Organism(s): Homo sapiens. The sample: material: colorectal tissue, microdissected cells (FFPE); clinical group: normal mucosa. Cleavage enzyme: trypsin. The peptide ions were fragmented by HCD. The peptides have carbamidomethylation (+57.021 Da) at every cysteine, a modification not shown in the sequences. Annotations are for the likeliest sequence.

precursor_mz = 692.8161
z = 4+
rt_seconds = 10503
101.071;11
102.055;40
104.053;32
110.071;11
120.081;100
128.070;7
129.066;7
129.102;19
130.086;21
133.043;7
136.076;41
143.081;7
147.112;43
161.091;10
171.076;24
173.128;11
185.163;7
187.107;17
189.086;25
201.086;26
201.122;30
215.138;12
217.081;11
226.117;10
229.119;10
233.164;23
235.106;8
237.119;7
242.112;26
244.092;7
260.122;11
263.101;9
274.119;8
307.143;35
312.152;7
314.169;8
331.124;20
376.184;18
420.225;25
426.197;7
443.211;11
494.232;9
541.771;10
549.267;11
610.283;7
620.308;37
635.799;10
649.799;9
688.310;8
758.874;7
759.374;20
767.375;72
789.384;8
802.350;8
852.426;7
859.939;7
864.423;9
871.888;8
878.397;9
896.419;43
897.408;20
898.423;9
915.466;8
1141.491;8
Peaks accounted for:
  147.112 y(1)
  307.143 y(2)
  420.225 y(3)
  549.267 y(4)
  620.308 y(5)
  767.375 y(6)
  896.419 y(7)
  1141.491 y(9)
  189.086 b(2)
  260.122 b(3)
  649.799 b(13)++
  129.102 y(1)-H2O
  130.086 y(1)-NH3
  878.397 y(7)-H2O
  171.076 b(2)-H2O
  242.112 b(3)-H2O
  161.091 a(2)
  688.310 prec-H2O++++
  143.081 internal AA
  173.128 internal LS-CO
  201.086 internal AE
  201.122 internal LS
  217.081 internal SE
  244.092 internal EN
  274.119 internal LC
  314.169 internal AEL
  331.124 internal SEN
  101.071 imm. Q
  102.055 imm. E
  104.053 imm. M
  110.071 imm. H
  120.081 imm. F
  133.043 imm. C(cam)
Possible identities:
1) TSAAQAIHPGCGFLSENMEFAELCK: 90%
Modifications: only the fixed ones | Monoisotopic mass: 2767.2404 Da | Precursor error: -1.8 ppm | Intensity explained: 69%